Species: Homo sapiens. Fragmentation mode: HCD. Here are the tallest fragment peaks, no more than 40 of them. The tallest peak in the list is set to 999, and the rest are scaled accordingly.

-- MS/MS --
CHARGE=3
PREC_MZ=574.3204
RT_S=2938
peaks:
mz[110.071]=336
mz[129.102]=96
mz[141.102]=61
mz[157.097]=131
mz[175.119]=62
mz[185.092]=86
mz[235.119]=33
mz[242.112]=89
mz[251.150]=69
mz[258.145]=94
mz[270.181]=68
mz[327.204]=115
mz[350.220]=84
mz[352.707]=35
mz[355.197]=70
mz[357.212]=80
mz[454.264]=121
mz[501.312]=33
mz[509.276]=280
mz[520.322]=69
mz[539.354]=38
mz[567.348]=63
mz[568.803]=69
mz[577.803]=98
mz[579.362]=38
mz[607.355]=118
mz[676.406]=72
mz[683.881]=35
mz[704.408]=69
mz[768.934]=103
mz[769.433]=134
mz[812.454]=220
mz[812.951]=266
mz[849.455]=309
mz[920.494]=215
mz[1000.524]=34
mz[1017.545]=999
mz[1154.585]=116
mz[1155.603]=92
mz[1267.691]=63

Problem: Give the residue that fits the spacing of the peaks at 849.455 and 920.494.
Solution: Here the gap is 71.039, a match for alanine (A) with its residue mass of 71.037.

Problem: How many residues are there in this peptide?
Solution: 16 amino acid residues.

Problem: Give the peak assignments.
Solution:
ion	m/z
imm(H)	110.071
a(2)	157.097
y(1)	175.119
b(2)	185.092
HP internal	235.119
b(3)	242.112
LH internal	251.150
SGI internal	258.145
GIV internal	270.181
a(4)	327.204
VLH internal	350.220
b(7)++	352.707
b(4)	355.197
SGIV internal	357.212
b(5)	454.264
y(4)	501.312
y(9)++	509.276
a(6)	539.354
b(6)	567.348
y(10)++	577.803
y(12)++	683.881
b(7)	704.408
y(14)++	768.934
y(14)++ M+1	769.433
y(15)++	812.454
y(15)++ M+1	812.951
y(7)	849.455
y(8)	920.494
y(9)-NH3	1000.524
y(9)	1017.545
y(11)	1267.691

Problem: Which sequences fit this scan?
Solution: PSGIVLHPAGYQNVLR
Confidence: very strong

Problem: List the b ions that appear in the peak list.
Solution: b2, b3, b4, b5, b6 and b7.

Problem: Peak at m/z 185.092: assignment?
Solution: m/z 185.092 is assigned as b(2), that is, the first 2 residues (PS), charge 1+.

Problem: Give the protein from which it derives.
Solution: Protein FAM118B (FAM118B, Q9BPY3), residues 212 to 227.